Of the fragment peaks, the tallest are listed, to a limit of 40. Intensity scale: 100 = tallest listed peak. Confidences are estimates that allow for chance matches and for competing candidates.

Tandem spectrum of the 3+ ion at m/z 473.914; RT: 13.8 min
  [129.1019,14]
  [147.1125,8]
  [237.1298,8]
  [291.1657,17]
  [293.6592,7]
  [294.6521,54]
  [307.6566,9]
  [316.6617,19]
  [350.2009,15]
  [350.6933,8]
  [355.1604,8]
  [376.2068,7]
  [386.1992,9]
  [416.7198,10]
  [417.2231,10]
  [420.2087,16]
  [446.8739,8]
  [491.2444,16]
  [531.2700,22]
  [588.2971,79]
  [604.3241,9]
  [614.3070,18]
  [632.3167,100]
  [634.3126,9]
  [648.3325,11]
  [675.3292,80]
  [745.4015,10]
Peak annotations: y1-H2O 129.1019 | y1 147.1125 | y3 291.1657 | y6^2 294.6521 | b5-H2O^2 307.6566 | b5^2 316.6617 | PAEG internal 355.1604 | y8-NH3^2 386.1992 | b7^2 416.7198 | b3 417.2231 | y4 420.2087 | y5 491.2444 | b4 531.2700 | y6 588.2971 | a5 604.3241 | b5-H2O 614.3070 | b5 632.3167 | y7 675.3292 | b6 745.4015
Putative peptide: M[+15.9949]RLNTLSPAEGSK (confidence 0.99)
Mods: oxidation on M1; Chemical formula: C58H102N18O21S; Intensity explained: 87%; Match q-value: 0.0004; Measured neutral mass: 1418.720 Da

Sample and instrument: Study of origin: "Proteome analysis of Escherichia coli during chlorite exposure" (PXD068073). Organism(s): Escherichia coli. Enzyme: trypsin. Instrument = Orbitrap Astral.